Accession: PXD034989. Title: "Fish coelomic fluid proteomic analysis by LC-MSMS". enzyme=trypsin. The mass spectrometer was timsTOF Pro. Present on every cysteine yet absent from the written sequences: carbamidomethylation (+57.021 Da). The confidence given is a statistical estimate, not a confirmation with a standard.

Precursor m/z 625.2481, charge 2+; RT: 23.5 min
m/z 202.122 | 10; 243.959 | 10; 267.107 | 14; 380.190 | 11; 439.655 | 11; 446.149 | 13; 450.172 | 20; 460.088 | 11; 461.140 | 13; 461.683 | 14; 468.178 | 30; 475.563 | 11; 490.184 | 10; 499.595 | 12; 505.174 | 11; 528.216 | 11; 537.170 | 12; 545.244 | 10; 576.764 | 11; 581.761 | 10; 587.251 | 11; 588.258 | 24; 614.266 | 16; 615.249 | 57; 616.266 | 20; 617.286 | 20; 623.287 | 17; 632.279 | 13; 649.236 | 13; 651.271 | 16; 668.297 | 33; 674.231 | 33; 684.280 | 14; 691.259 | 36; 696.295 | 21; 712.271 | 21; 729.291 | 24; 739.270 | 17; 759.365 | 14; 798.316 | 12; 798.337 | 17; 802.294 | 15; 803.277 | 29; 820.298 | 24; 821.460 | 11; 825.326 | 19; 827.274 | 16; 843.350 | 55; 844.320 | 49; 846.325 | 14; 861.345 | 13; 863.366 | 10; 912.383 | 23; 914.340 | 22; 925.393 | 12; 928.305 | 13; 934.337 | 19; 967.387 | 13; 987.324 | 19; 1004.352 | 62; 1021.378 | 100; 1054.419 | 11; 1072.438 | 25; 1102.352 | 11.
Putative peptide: DISNEHFNNC [very strong]
Modified residues: only the fixed ones
Precursor error: -1.0 ppm
Intensity explained: 38%
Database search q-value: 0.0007
Neutral mass: 1248.482 Da
Order not shown by the fragments: D1-I2, N8-C10
Peak annotations: 468.178 is internal-SNEH | 528.216 is internal-NEHF | 537.170 is y4-NH3 | 668.297 is a6 | 674.231 is y5-NH3 | 691.259 is y5 | 696.295 is b6 | 802.294 is y6-H2O | 803.277 is y6-NH3 | 820.298 is y6 | 843.350 is b7 | 934.337 is y7 | 1004.352 is y8-NH3 | 1021.378 is y8 | 1054.419 is b9-NH3